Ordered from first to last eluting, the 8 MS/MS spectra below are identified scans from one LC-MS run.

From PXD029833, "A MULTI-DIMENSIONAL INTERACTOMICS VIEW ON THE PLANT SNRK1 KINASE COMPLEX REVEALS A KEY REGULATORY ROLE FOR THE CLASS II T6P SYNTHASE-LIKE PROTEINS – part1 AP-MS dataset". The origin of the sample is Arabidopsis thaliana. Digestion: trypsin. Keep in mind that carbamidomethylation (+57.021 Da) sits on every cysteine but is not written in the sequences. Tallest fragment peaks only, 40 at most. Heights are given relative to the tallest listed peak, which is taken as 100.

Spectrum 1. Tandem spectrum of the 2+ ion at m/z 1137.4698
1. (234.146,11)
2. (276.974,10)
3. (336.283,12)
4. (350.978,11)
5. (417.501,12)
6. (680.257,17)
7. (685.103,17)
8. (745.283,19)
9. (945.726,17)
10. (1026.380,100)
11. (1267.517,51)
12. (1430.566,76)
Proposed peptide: IEEEEDVYQISSGDEDCTR
Estimated probability: 90%
Peak assignments: {"680.26": "y5", "745.28": "b6", "1026.38": "y9", "1267.52": "y11", "1430.57": "y12"}

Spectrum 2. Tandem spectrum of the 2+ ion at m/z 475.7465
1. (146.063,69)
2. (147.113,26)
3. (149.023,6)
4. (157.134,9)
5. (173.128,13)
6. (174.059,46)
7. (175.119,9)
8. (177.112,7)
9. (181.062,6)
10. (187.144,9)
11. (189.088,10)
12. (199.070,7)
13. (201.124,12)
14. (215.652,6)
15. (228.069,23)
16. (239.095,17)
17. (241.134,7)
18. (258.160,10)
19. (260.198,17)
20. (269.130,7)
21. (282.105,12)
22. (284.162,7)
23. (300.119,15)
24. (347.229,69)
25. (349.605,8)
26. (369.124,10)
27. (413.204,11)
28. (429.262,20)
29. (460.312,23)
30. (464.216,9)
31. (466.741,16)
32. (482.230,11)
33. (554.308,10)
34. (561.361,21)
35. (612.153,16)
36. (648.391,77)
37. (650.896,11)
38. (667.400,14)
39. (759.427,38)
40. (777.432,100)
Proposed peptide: (ac)-MESTISLK
Estimated probability: 99%
Peak assignments: {"146.06": "a1", "147.11": "y1", "173.13": "int IS-CO", "174.06": "b1", "189.09": "int ST", "201.12": "int IS", "260.20": "y2", "347.23": "y3", "460.31": "y4", "466.74": "precursor-H2O++", "561.36": "y5", "648.39": "y6", "759.43": "y7-H2O", "777.43": "y7"}

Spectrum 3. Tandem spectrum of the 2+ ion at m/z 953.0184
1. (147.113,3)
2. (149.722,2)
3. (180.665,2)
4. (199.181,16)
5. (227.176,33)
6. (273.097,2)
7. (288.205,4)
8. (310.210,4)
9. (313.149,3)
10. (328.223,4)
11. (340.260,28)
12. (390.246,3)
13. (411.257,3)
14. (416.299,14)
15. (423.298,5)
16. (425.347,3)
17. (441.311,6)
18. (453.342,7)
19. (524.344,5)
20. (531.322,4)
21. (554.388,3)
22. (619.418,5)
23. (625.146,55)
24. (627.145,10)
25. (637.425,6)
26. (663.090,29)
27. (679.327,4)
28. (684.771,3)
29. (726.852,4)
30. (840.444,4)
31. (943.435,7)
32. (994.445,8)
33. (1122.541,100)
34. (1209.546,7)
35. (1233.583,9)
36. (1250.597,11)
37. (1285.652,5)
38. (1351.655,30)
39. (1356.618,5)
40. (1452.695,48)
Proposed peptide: LLIITTQPYTDDDIRK
Estimated probability: 99%
Peak assignments: {"147.11": "y1", "199.18": "a2", "227.18": "b2", "310.21": "int IIT-H2O", "328.22": "int IIT", "340.26": "b3", "416.30": "y3", "425.35": "a4", "453.34": "b4", "531.32": "y4", "554.39": "b5", "637.43": "b6-H2O", "726.85": "y12++", "1122.54": "y9", "1233.58": "y10-NH3", "1250.60": "y10", "1351.66": "y11", "1452.70": "y12"}

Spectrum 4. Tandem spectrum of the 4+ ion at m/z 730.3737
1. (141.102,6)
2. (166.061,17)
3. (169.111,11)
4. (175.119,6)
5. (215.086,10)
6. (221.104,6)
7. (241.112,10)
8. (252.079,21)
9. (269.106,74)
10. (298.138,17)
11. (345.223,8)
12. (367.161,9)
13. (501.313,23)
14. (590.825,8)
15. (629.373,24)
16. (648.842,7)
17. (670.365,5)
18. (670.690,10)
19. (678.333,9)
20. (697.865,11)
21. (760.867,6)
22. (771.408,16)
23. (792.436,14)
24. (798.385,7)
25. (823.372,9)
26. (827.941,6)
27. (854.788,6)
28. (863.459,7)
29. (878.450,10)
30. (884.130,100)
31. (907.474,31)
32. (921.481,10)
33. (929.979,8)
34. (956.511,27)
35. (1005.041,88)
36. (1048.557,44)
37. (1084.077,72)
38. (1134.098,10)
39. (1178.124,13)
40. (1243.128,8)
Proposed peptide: MHPAESVASPVSHRLPGLMEYQGVGLR
Estimated probability: 90%
Peak assignments: {"175.12": "y1", "241.11": "a2", "269.11": "b2", "298.14": "int PAE", "345.22": "y3", "501.31": "y5", "629.37": "y6", "670.37": "y18+++", "792.44": "y7", "823.37": "b8", "863.46": "y15++", "884.13": "y25+++", "921.48": "y8", "956.51": "y17++", "1005.04": "y18++", "1048.56": "y19++", "1084.08": "y20++"}

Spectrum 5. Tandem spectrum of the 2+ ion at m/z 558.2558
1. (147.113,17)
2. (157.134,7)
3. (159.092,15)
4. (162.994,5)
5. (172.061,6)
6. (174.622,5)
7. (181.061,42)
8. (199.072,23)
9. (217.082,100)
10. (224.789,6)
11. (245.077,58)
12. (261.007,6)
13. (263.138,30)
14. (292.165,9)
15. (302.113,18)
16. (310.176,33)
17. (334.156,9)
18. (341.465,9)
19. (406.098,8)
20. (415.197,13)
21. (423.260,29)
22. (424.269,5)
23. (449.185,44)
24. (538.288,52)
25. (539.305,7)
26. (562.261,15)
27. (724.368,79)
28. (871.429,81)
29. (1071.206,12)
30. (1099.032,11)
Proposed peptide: DEFWDLYK
Estimated probability: 99%
Peak assignments: {"147.11": "y1", "159.09": "imm. W", "217.08": "a2", "245.08": "b2", "292.17": "y2-H2O", "302.11": "int WD", "310.18": "y2", "334.16": "int FW", "415.20": "int WDL", "423.26": "y3", "449.19": "int FWD", "538.29": "y4", "724.37": "y5", "871.43": "y6"}

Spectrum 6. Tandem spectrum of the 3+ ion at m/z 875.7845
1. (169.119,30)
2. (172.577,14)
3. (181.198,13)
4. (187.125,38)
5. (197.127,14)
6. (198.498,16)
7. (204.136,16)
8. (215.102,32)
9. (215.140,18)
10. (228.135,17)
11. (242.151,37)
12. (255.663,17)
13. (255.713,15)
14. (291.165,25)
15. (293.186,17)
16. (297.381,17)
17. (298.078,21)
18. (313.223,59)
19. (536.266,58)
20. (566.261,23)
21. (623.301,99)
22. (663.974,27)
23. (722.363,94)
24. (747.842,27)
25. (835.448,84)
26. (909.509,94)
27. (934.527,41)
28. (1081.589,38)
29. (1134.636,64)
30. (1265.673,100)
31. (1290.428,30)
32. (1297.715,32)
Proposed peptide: LAGVPVYALSNSNEEFVLVSGTSSGK
Estimated probability: 90%
Peak assignments: {"197.13": "int VP", "204.14": "y2", "228.14": "int AGV", "242.15": "b3", "291.17": "y3", "536.27": "y6", "623.30": "y7", "722.36": "y8", "835.45": "y9", "934.53": "y10", "1081.59": "y11"}

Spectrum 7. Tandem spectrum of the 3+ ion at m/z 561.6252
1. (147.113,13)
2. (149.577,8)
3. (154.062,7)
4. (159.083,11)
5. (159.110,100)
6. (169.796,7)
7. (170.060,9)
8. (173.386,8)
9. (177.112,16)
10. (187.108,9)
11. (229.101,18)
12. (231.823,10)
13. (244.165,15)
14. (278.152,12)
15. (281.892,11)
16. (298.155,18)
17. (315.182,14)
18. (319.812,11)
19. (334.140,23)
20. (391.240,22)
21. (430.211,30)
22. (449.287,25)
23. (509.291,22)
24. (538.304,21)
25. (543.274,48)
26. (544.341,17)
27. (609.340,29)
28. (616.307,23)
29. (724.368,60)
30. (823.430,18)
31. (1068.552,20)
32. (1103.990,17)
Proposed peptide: SVWKDPFVDAFLMK
Estimated probability: 99%
Peak assignments: {"147.11": "y1", "159.11": "a2", "187.11": "b2", "278.15": "y2", "315.18": "int WK", "334.14": "int DAF", "391.24": "y3", "538.30": "y4", "609.34": "y5", "616.31": "b5", "724.37": "y6", "823.43": "y7"}

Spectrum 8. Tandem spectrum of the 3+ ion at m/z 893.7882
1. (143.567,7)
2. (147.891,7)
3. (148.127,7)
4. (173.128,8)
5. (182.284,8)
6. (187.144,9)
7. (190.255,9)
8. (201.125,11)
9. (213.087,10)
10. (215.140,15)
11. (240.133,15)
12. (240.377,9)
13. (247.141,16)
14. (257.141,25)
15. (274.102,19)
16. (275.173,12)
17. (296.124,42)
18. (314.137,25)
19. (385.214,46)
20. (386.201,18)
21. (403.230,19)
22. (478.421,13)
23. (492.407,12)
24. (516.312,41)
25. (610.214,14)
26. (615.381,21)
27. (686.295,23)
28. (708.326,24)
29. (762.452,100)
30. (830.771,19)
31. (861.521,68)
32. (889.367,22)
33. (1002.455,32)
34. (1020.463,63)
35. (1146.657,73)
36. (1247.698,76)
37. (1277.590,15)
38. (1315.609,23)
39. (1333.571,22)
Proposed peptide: ITFSGQADEAPDTVTGDIVFVIQQK
Estimated probability: 90%
Peak assignments: {"173.13": "int TV-CO", "187.14": "a2", "201.13": "int TV", "213.09": "int PD", "215.14": "b2", "274.10": "int TGD", "275.17": "y2", "296.12": "int PDT-H2O", "314.14": "int PDT", "386.20": "y3-NH3", "403.23": "y3", "516.31": "y4", "615.38": "y5", "762.45": "y6", "861.52": "y7", "1002.46": "b10-H2O", "1020.46": "b10", "1146.66": "y10", "1247.70": "y11", "1333.57": "b13"}